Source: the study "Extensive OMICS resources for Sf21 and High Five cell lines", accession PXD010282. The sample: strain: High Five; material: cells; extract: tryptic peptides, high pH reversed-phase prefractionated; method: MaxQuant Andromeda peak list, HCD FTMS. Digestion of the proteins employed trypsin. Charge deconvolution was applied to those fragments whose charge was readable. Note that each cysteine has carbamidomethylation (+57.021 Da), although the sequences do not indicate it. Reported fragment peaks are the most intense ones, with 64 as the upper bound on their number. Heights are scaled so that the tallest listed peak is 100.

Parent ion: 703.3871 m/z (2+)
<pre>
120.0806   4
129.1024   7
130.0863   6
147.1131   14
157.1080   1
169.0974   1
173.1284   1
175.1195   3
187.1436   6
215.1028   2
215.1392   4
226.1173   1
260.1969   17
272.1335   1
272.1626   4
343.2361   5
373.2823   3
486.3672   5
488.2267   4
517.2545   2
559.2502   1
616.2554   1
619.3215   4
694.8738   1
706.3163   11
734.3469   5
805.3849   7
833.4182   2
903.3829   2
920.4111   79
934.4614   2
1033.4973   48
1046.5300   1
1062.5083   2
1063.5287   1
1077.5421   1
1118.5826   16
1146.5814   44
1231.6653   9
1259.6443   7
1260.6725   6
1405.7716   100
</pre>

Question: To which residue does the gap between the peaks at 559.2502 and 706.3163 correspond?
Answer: Observed 147.0661, residue mass 147.0684, matched to phenylalanine (F).

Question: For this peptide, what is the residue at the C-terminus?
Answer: K = lysine.

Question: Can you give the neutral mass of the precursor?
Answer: With 1.00728 as the proton mass, (m/z − 1.00728) × 2 = 1404.760 Da.

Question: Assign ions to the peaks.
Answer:
* 147.1131 = y_1
* 260.1969 = y_2
* 373.2823 = y_3
* 486.3672 = y_4
* 272.1335 = b_2
* 559.2502 = b_5
* 706.3163 = b_6
* 805.3849 = b_7
* 920.4111 = b_8
* 1033.4973 = b_9
* 517.2545 = b_9++
* 1146.5814 = b_10
* 129.1024 = y_1-H2O
* 130.0863 = y_1-NH3
* 1231.6653 = y_11-H2O
* 903.3829 = b_8-NH3
* 1118.5826 = a_10
* 694.8738 = precursor-NH3++
* 1405.7716 = precursor
* 215.1028 = int(VD)
* 120.0806 = imm. F

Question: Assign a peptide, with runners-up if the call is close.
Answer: RDAESFVDLIIK [99%]